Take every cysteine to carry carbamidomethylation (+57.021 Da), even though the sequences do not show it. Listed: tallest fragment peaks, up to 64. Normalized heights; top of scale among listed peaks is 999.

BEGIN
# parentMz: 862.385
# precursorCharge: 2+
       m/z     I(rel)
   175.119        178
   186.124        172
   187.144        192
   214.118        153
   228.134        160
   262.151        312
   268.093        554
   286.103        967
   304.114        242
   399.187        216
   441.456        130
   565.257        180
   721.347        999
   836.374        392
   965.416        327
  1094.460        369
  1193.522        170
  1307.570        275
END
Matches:
1) DSTINVEEN(+0.98)GVSSESR, probability 0.99
PTMs: deamidation on N9
Chemical formula: C67H110N20O33
Theoretical neutral mass: 1722.7544 Da
Bond coverage: 10 of 15
Neutral mass: 1722.755 Da
Fragment annotation: 175.119 is y_1, 186.124 is internal NV-28, 214.118 is internal NV, 228.134 is internal IN, 262.151 is y_2, 286.103 is b_3-18, 304.114 is b_3, 399.187 is b_4-18, 565.257 is y_5, 721.347 is y_7, 836.374 is y_8, 965.416 is y_9, 1094.460 is y_10, 1193.522 is y_11, 1307.570 is y_12

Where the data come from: Taxonomy: Rattus norvegicus. Sample conditions: method: nanoLC-MS/MS, data-dependent acquisition, label-free. The proteins had been digested by trypsin.